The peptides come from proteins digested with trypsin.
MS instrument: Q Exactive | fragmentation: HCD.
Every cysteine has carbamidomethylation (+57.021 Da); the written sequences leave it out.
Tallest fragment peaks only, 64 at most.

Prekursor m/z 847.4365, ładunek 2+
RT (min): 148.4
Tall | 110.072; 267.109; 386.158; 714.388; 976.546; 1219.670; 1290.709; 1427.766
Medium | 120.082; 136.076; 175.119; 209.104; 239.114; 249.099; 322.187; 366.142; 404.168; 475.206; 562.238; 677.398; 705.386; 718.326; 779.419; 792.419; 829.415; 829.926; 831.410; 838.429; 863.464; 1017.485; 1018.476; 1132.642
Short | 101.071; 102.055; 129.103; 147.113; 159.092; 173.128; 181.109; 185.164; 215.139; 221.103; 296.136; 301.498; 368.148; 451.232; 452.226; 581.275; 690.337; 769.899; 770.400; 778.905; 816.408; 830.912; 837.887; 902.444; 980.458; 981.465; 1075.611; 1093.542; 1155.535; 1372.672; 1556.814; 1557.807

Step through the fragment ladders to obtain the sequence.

Given a precursor m/z of 847.4365 and a charge of 2+, the neutral mass equals 1692.858 Da.

y series, reading in from the C-terminus, initial value water plus a proton (19.018):
y1 175.119: +156.101 = R
y2 322.187: +147.068 = F
y3 451.232: +129.045 = E
y5 677.398: +226.166 = a mass that would fit L/I + L/I
y6 792.419: +115.021 = D
y7 863.464: +71.045 = A
y8 976.546: +113.082 = L/I
y9 1075.611: +99.065 = V
y10 1132.642: +57.031 = G
y11 1219.670: +87.028 = S
y12 1290.709: +71.039 = A
y13 1427.766: +137.057 = H
y14 1556.814: +129.048 = E
Remainder from the last y ion to MH+: 137.05 = H

b fragments, read from the N-terminus, starting with one proton (1.007):
b2 267.109: +266.102 = a gap, perhaps E + H
b3 404.168: +137.059 = H
b4 475.206: +71.038 = A
b5 562.238: +87.032 = S
b 718.326: +156.088 = a gap, perhaps R, or G + V
b 831.410: +113.084 = L/I
b 902.444: +71.034 = A
b 1017.485: +115.041 = D

These singly charged ions give only part of the sequence: HEHASGVLAD<gap 226.166>EFR. L stands for leucine or isoleucine, which have the same mass.

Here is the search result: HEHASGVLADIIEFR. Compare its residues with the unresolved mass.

- II: calculated 226.168, observed 226.166
Calculated mass 1692.858 Da; observed 1692.858 Da.

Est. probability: 99%
Peak annotations: immonium E 102.055 | immonium H 110.072 | immonium F 120.082 | y1+ 175.119 | int HA-CO 181.109 | int HA 209.104 | a2+ 239.114 | b2-H2O+ 249.099 | b2+ 267.109 | int HAS 296.136 | y2+ 322.187 | b3-H2O+ 386.158 | b3+ 404.168 | y3+ 451.232 | b4+ 475.206 | b5+ 562.238 | y5+ 677.398 | a7+ 690.337 | y13-H2O++ 705.386 | y13++ 714.388 | b7+ 718.326 | y14-H2O++ 769.899 | y14-NH3++ 770.400 | y14++ 778.905 | y6+ 792.419 | b8+ 831.410 | p-H2O++ 838.429 | y7+ 863.464 | b9+ 902.444 | y8+ 976.546 | b10+ 1017.485 | y9+ 1075.611 | y10+ 1132.642 | y11+ 1219.670 | y12+ 1290.709 | y13+ 1427.766 | y14+ 1556.814